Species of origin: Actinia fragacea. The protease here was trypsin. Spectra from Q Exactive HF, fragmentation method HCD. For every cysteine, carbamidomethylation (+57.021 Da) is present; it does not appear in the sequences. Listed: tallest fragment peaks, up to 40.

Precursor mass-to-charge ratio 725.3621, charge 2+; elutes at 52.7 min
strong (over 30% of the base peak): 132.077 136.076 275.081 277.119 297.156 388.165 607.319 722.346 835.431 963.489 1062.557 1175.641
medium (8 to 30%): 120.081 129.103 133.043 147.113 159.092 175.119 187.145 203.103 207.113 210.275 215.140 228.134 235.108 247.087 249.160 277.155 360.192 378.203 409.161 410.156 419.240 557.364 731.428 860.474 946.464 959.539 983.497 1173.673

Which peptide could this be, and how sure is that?
NCIVQIDSTPFR, 0.99

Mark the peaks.
275.081: b2 | 1062.557: y9 | 963.489: y8 | 388.165: b3 | 1175.641: y10 | 835.431: y7 | 607.319: y5 | 722.346: y6 | 120.081: imm F | 133.043: imm C(cam) | 419.240: y3 | 228.134: int(VQ) | 247.087: a2 | 175.119: y1 | 946.464: y8-NH3